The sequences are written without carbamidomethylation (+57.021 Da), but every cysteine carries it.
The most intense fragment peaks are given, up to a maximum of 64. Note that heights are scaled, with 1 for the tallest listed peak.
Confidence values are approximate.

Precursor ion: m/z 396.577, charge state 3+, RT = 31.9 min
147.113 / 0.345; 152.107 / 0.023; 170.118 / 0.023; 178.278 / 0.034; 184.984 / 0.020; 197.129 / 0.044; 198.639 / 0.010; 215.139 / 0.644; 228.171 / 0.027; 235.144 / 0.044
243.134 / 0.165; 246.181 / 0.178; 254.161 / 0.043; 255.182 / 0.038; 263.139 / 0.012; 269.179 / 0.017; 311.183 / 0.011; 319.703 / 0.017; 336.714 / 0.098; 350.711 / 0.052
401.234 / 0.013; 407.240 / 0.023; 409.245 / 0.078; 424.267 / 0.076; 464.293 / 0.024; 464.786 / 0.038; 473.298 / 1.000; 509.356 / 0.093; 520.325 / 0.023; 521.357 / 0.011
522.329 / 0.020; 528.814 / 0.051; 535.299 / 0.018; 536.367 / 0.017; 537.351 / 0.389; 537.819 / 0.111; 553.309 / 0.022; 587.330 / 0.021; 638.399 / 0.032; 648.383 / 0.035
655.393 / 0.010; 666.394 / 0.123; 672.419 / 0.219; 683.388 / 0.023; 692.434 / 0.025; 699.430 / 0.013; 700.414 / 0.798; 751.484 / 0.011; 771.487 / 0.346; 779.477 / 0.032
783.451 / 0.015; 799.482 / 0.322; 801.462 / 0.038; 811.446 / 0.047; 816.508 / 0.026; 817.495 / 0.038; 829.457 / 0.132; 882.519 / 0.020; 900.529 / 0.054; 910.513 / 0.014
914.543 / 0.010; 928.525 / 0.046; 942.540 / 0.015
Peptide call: LEPRGLIYVK - 0.99
PTMs: none | Elemental formula: C56H94N14O14 | Matched intensity: 69% | Bond coverage: 8 of 9 | Observed mass: 1186.709 Da | Residues whose order the peaks leave open: P3-R4
Peak assignments: 147.113: y1, 215.139: a2, 228.171: y2-H2O, 235.144: internal-YV-CO, 243.134: b2, 246.181: y2, 254.161: internal-PR, 263.139: internal-YV, 311.183: internal-PRG, 409.245: y3, 424.267: internal-PRGL, 464.786: y8-NH3(2+), 473.298: y8(2+), 522.329: y4, 528.814: y9-H2O(2+), 535.299: b5-H2O, 537.351: internal-PRGLI, 537.819: y9(2+), 553.309: b5, 638.399: a6, 648.383: b6-H2O, 666.394: b6, 692.434: y6, 700.414: internal-PRGLIY, 751.484: a7, 779.477: b7, 914.543: a8, 942.540: b8

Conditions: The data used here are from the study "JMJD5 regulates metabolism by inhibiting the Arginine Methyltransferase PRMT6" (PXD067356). Species listed for the study: Homo sapiens and Mus musculus. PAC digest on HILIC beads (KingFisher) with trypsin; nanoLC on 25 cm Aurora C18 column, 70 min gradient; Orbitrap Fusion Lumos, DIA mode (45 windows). The sample: genotype: JMJD5 catalytically dead mutant. Digestion protease: trypsin. The measurements used Orbitrap Fusion Lumos as the mass spectrometer and HCD for fragmentation.